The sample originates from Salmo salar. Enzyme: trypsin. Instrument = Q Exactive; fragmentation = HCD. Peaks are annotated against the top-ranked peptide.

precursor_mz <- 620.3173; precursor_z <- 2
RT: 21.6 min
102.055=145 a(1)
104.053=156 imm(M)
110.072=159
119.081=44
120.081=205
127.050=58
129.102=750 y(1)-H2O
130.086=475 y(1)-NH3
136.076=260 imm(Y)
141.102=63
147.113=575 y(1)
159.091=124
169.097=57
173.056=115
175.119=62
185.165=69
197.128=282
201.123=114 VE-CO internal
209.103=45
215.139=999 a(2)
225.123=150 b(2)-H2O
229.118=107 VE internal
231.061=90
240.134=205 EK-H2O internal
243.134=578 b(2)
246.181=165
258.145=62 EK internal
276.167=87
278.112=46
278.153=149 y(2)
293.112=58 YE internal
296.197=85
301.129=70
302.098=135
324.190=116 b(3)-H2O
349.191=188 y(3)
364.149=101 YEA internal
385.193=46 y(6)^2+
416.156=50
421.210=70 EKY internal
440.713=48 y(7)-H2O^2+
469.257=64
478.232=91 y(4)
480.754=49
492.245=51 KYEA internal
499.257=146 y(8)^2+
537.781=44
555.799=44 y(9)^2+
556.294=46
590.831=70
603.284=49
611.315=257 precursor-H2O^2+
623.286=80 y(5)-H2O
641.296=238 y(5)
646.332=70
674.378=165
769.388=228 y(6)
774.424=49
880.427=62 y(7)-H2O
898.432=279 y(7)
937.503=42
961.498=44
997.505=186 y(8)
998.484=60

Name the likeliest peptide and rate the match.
{"ELVEKYEAMK": "99%"}

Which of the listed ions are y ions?
y1, y2, y3, y4, y5, y6, y7, y8 and y9.

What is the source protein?
Apolipoprotein A-II (LOC106605687, A0A1S3RYP1), residues 70 to 79 (other genes whose proteins hold it: 1).

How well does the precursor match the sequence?
Calculated m/z 620.3181 implies an error of -1.3 ppm.

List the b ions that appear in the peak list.
b2.